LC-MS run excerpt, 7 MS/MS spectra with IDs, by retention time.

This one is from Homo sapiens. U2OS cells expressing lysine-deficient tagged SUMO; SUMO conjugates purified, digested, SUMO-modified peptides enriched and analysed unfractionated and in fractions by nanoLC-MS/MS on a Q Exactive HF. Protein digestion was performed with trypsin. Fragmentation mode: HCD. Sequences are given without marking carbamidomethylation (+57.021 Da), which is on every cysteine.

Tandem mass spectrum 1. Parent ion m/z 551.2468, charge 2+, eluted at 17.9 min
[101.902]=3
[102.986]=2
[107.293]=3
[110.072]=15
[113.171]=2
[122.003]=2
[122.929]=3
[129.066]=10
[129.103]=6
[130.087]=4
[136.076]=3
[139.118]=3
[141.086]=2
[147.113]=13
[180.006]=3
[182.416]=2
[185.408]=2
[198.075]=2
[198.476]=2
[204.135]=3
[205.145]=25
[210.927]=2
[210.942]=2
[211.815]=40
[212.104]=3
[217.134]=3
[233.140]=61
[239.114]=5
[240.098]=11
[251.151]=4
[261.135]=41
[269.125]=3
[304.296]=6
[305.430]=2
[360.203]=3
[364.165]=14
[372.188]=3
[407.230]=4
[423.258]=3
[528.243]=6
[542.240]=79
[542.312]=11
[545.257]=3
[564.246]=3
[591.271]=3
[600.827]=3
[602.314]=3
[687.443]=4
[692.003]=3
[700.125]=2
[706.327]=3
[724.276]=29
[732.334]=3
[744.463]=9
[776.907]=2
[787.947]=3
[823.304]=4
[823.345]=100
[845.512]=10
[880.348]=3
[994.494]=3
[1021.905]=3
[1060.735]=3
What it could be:
- (+42.01)-VHVCAECGK | secure, 99%
Explained peaks:
147.113,y1 +K
204.135,y2 +G
364.165,y3 +C
564.246,y5 +AE
724.276,y6 +C
823.345,y7 +V
129.103,y1-H2O
130.087,y1-NH3
261.135,b2-H2O
360.203,b3-H2O
591.271,b5-H2O
880.348,b7-H2O
251.151,a2
542.240,p-H2O²⁺
110.072,H immonium

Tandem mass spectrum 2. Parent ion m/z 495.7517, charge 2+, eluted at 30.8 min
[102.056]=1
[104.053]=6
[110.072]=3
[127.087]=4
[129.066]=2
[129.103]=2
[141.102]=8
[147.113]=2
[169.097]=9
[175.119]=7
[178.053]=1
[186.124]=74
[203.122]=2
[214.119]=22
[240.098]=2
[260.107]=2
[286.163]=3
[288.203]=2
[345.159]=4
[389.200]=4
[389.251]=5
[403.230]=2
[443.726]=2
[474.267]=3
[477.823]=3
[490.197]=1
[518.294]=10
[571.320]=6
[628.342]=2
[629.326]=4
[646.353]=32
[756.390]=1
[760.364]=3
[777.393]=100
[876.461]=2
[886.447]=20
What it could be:
- NVMQETIR | probable, 90%
Explained peaks:
175.119,y1 +R
288.203,y2 +I
389.251,y3 +T
518.294,y4 +E
646.353,y5 +Q
777.393,y6 +M
389.200,y6²⁺
876.461,y7 +V
214.119,b2 +NV
345.159,b3 +M
628.342,y5-H2O
629.326,y5-NH3
760.364,y6-NH3
186.124,a2
260.107,int MQ
490.197,int MQET
102.056,E immonium
104.053,M immonium

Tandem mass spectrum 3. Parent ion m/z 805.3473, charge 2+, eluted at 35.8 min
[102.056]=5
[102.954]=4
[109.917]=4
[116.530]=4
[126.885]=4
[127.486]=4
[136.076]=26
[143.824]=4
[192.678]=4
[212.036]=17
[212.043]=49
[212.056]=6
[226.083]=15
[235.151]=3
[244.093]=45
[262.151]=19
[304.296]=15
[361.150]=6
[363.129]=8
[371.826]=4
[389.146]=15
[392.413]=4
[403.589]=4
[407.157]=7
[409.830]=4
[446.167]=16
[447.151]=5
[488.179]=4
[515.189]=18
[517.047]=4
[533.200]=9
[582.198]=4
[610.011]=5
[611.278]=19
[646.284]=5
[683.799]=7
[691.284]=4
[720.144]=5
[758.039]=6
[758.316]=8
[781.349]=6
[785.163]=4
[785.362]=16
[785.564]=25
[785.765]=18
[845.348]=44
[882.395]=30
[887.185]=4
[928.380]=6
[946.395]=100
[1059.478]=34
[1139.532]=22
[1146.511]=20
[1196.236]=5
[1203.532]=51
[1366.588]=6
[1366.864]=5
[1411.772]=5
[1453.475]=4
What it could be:
- ENYGSITSM(+15.99)GYESR | secure, 99%
Explained peaks:
262.151,y2 +SR
611.278,y5 +GYE
758.316,y6 +M(+15.99)
845.348,y7 +S
946.395,y8 +T
1059.478,y9 +I
1146.511,y10 +S
1203.532,y11 +G
1366.588,y12 +Y
683.799,y12²⁺
244.093,b2 +EN
407.157,b3 +Y
781.349,y7-CH4SO
882.395,y8-CH4SO
928.380,y8-H2O
1139.532,y11-CH4SO
226.083,b2-H2O
389.146,b3-H2O
446.167,b4-H2O
447.151,b4-NH3
533.200,b5-H2O
646.284,b6-H2O
102.056,a1
136.076,Y immonium

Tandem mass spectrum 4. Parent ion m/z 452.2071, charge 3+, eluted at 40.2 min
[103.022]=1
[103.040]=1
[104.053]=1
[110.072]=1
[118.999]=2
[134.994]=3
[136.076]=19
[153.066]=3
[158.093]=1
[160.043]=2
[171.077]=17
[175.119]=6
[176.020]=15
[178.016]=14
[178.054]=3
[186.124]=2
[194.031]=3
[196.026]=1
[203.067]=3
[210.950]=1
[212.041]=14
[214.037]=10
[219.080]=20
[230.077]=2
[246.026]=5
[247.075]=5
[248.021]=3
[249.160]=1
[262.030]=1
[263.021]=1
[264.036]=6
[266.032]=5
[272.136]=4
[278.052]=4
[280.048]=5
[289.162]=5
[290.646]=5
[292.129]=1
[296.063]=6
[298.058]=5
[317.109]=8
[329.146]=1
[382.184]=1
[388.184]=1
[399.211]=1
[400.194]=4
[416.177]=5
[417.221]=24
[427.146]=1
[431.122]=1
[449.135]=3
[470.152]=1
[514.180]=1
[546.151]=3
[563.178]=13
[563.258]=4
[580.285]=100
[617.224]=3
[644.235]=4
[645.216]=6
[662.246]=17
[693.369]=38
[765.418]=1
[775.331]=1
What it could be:
- DMSDNVLYQNR | secure, 99%
Explained peaks:
175.119,y1 +R
289.162,y2 +N
417.221,y3 +Q
580.285,y4 +Y
290.646,y4²⁺
693.369,y5 +L
247.075,b2 +DM
449.135,b4 +SD
563.178,b5 +N
662.246,b6 +V
775.331,b7 +L
158.093,y1-NH3
272.136,y2-NH3
399.211,y3-H2O
400.194,y3-NH3
563.258,y4-NH3
431.122,b4-H2O
546.151,b5-NH3
644.235,b6-H2O
645.216,b6-NH3
219.080,a2
203.067,int SD
230.077,int DN
292.129,int YQ
317.109,int SDN
329.146,int DNV
416.177,int SDNV
104.053,M immonium
136.076,Y immonium

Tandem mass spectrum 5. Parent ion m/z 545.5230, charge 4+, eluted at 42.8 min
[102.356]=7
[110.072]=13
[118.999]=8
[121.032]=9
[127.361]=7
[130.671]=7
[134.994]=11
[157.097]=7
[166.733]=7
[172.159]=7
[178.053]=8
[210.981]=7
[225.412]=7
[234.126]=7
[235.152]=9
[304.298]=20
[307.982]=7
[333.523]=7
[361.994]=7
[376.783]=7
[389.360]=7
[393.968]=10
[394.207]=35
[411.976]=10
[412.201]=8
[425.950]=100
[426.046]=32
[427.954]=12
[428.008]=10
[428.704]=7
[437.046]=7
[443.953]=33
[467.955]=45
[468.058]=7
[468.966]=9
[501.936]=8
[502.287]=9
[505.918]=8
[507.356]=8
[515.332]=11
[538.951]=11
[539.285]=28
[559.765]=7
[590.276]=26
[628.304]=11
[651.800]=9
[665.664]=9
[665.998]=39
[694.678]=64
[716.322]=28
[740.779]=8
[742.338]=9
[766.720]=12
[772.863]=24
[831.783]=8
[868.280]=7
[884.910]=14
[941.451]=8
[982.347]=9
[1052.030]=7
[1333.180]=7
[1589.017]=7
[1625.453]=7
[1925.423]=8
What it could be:
- PSLISHLEQEEEPRTEER | probable, 90%
Explained peaks:
394.207,y6²⁺
651.800,y10²⁺
716.322,y11²⁺ +E
772.863,y12²⁺ +L
884.910,y14²⁺ +SH
590.276,y14³⁺
941.451,y15²⁺ +I
665.664,y16³⁺ +L
694.678,y17³⁺ +S
157.097,a2
110.072,H immonium

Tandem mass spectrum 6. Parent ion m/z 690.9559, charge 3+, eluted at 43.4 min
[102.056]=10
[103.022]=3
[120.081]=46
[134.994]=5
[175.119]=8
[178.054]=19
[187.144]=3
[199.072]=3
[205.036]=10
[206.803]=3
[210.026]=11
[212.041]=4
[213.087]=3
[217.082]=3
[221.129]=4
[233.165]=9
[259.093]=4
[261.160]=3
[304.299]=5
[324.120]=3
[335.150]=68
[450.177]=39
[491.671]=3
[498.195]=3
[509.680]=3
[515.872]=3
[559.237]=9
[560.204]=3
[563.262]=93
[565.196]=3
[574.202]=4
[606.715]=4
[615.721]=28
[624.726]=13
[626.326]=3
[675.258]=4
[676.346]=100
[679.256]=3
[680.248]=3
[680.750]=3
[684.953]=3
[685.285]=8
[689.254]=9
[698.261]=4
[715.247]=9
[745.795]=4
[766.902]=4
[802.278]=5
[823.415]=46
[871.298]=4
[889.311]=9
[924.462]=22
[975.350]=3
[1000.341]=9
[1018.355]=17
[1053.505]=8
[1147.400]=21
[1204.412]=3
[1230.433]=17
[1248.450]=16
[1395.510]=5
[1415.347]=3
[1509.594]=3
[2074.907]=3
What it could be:
- GN(+0.98)STHGCSSEETFLIDCR | secure, 99%
Explained peaks:
175.119,y1 +R
335.150,y2 +C
450.177,y3 +D
563.262,y4 +I
676.346,y5 +L
823.415,y6 +F
924.462,y7 +T
1053.505,y8 +E
498.195,b5
715.247,b7 +GC
802.278,b8 +S
889.311,b9 +S
1018.355,b10 +E
509.680,b10²⁺
1147.400,b11 +E
574.202,b11²⁺
1248.450,b12 +T
624.726,b12²⁺
1395.510,b13 +F
698.261,b13²⁺
217.082,y3-NH3²⁺
871.298,b9-H2O
1000.341,b10-H2O
565.196,b11-H2O²⁺
1230.433,b12-H2O
615.721,b12-H2O²⁺
689.254,b13-H2O²⁺
745.795,b14-H2O²⁺
684.953,p-H2O³⁺
685.285,p-NH3³⁺
233.165,int FL-CO
259.093,int EE
261.160,int FL
102.056,E immonium
120.081,F immonium

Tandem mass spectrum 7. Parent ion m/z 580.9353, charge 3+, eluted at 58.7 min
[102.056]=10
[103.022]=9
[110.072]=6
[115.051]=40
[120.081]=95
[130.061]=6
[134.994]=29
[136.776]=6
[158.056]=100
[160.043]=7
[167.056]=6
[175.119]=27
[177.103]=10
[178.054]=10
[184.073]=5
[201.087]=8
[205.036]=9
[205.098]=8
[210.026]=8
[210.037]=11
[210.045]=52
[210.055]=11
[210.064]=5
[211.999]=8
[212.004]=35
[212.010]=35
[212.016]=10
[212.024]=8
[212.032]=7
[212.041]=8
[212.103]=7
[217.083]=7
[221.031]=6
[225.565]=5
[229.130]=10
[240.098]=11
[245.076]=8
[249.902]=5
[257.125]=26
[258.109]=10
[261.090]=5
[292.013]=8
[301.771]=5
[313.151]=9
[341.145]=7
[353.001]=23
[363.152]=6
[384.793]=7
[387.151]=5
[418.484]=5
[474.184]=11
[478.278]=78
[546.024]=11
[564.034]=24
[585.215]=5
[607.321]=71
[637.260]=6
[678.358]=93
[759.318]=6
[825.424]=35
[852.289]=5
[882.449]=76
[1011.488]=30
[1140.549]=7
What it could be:
- (+43.01)-NVTDEQEGFAEGFVR | secure, 99%
Explained peaks:
175.119,y1 +R
478.278,y4 +GFV
607.321,y5 +E
678.358,y6 +A
825.424,y7 +F
882.449,y8 +G
1011.488,y9 +E
158.056,b1 +(+43.01)-N
257.125,b2 +V
240.098,b2-NH3
341.145,b3-NH3
585.215,b5-NH3
130.061,a1
229.130,a2
177.103,int GF-CO
201.087,int AE
205.098,int GF
217.083,int TD
245.076,int DE
258.109,int EQ
387.151,int EQE
474.184,int TDEQ
102.056,E immonium
120.081,F immonium